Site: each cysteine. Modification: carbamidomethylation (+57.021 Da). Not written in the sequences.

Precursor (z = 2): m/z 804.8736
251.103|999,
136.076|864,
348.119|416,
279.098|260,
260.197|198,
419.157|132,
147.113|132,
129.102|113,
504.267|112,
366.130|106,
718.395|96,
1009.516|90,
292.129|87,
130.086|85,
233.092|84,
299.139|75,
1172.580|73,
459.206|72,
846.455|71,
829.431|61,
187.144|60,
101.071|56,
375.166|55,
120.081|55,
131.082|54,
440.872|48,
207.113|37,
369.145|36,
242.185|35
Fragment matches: 147.113 is y1, 260.197 is y2, 504.267 is y4, 718.395 is y6, 846.455 is y7, 1009.516 is y8, 1172.580 is y9, 279.098 is b2, 366.130 is b3, 129.102 is y1-H2O, 130.086 is y1-NH3, 242.185 is y2-H2O, 829.431 is y7-NH3, 348.119 is b3-H2O, 419.157 is b4-H2O, 251.103 is a2, 292.129 is int YQ, 459.206 is int TIED, 101.071 is imm Q, 136.076 is imm Y
Candidate sequences:
  DYSAYYQTIEDLK 99%
PTMs: none | Calculated monoisotopic mass: 1607.7355 Da | Share of listed intensity explained: 89% | Bonds covered: 9 of 12 | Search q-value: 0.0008 | Order not shown by the fragments: D1-Y2, T8-I9, E10-D11

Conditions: Source organism: Rattus norvegicus. Conditions of this sample: method: nanoLC-MS/MS, data-dependent acquisition, label-free. The peptides come from proteins digested with trypsin.